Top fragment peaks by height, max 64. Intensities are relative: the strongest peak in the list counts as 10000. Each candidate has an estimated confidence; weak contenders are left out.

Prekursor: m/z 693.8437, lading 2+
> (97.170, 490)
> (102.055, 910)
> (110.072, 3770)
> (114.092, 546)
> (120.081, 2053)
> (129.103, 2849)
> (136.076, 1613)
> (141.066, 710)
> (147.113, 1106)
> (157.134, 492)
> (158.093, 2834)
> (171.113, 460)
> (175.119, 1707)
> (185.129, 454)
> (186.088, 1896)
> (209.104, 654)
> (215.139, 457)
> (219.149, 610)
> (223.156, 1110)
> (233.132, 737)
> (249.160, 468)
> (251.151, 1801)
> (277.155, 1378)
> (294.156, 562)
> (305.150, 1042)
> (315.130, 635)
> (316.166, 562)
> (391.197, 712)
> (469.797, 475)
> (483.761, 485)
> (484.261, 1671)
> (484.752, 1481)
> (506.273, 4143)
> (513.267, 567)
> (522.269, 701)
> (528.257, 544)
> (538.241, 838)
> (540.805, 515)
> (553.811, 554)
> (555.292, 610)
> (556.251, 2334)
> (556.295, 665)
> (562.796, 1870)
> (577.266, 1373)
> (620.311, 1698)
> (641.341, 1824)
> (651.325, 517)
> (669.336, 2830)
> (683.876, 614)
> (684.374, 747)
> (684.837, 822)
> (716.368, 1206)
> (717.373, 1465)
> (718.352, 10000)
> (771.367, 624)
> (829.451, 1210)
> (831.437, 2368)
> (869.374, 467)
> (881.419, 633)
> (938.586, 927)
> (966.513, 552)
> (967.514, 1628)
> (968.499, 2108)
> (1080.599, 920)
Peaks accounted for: 175.119 y1 +R, 506.273 y4 +SPF, 718.352 y6 +PD, 831.437 y7 +I, 968.499 y8 +H, 484.752 y8(2+), 562.796 y10(2+) +GV, 620.311 y11(2+) +N[Deamidated], 556.251 b5, 669.336 b6 +I, 881.419 b8 +PD, 158.093 y1-NH3, 538.241 b5-H2O, 651.325 b6-H2O, 528.257 a5, 641.341 a6, 684.837 precursor-H2O(2+), 223.156 HI-CO internal, 251.151 HI internal, 294.156 GVH internal, 110.072 Imm-H, 120.081 Imm-F
Candidate: FN[Deamidated]GVHIPDSPFR 0.99
Theoretical neutral mass: 1385.6728 Da
Precursor mass error: +0.0 ppm
Neutral mass: 1385.673 Da
Order taken from the database: G3-V4, P7-D8, S9-F11

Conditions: Species of origin: Drosophila melanogaster. Sample details: strain: S2R+; material: cells; genotype: control knockdown (lacZ dsRNA). Protein digestion was performed with trypsin. The spectra come from Q Exactive Plus, and fragmentation was by HCD.